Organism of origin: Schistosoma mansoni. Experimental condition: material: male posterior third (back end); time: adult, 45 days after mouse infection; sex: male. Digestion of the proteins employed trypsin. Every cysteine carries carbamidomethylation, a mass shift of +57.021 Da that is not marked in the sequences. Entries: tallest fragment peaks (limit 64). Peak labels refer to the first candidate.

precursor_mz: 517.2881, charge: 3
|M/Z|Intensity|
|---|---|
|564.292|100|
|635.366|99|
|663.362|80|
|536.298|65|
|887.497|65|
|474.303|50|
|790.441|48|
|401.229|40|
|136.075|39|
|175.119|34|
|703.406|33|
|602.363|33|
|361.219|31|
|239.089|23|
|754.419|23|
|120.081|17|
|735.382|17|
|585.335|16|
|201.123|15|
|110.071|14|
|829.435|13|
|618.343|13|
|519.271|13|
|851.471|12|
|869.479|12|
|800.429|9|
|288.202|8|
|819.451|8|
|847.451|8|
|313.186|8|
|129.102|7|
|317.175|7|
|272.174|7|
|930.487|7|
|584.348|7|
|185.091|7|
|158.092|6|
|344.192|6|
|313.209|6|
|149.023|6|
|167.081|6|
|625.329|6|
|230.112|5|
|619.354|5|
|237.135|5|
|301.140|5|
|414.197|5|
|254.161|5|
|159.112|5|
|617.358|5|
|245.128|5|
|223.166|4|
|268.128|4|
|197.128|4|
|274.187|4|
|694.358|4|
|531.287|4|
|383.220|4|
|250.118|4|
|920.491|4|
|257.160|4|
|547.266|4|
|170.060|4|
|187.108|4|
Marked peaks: imm F at 120.081, imm Y at 136.075, y1-NH3+ at 158.092, internal-SV-CO at 159.112, internal-PS-H2O at 167.081, y1+ at 175.119, internal-PS at 185.091, internal-SV at 187.108, internal-VP at 197.128, internal-LS at 201.123, internal-TQ at 230.112, b2-NH3+ at 237.135, internal-PF at 245.128, b2+ at 254.161, y2-NH3+ at 257.160, y2+ at 274.187, y3-NH3+ at 344.192, y3+ at 361.219, b3-H2O+ at 383.220, b3+ at 401.229, internal-PSTQ at 414.197, y4+ at 474.303, a4+ at 536.298, b4-NH3+ at 547.266, b4+ at 564.292, y5-H2O+ at 584.348, y5-NH3+ at 585.335, y5+ at 602.363, a5+ at 635.366, b5+ at 663.362, y6+ at 703.406, y7+ at 790.441, a7+ at 819.451, b7-H2O+ at 829.435, b7+ at 847.451, y8-H2O+ at 869.479, y8+ at 887.497, b8-H2O+ at 930.487
Top hit: RPFYVPSTQLSVR (99%)
PTMs: none | Calculated mass: 1548.8413 Da | Precursor mass error: +0.8 ppm | Share of listed intensity explained: 80% | Bonds covered: 11 of 12 | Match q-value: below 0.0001 | Organism: Schistosoma mansoni